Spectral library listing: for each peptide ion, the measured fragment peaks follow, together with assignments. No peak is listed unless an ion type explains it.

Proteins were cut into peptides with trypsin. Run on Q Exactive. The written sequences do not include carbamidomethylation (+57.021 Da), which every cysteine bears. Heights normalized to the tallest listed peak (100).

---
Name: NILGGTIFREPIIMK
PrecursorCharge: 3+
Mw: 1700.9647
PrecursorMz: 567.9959
peak_mz: [120.081,129.103,130.087,147.113,200.140,217.137,228.135,245.133,260.143,278.154,329.184,341.221,391.238,601.379,652.875,681.387,737.930,1033.594]
height: [11.4,19.6,9.7,25.7,100.0,2.2,25.6,1.2,4.6,26.1,3.3,3.4,8.1,3.3,3.2,26.9,42.9,3.6]
assignment: ["F immonium","y1-18","y1-17","y1","a2","IM-28 internal","b2","IM internal","y2-18","y2","LGGT internal","b3","y3","y5","y11^2+","y12^2+","y13^2+","y8"]
Probability correct: 99%

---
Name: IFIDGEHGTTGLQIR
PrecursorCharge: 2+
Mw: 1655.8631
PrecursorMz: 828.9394
peak_mz: [120.081,175.119,233.166,261.160,288.205,491.779,642.322,698.864,772.405,788.463,845.486,982.551,1168.613,1283.635,1396.727]
height: [24.2,61.7,60.0,32.8,17.6,33.0,30.1,55.7,25.2,23.5,100.0,68.2,31.4,28.9,29.5]
assignment: ["F immonium","y1","a2","b2","y2","y9^2+","y12^2+","y13^2+","y14^2+","y7","y8","y9","y11","y12","y13"]
Probability correct: 99%

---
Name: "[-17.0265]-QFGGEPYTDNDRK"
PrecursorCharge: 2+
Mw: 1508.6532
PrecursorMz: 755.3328
peak_mz: [120.081,129.103,136.077,147.114,244.095,259.110,303.216,316.131,345.156,373.152,504.743,532.285,647.315,730.340,746.326,748.360,911.414,1008.479]
height: [7.9,24.9,21.5,7.9,34.4,9.1,10.7,25.1,6.4,26.7,100.0,8.1,19.0,9.1,8.8,32.2,9.7,96.1]
assignment: ["F immonium","y1-18","Y immonium","y1","GGE internal","b2","y2","b3","a4","b4","y8^2+","y4","y5","y6-18","p-18^2+","y6","y7","y8"]
Probability correct: 99%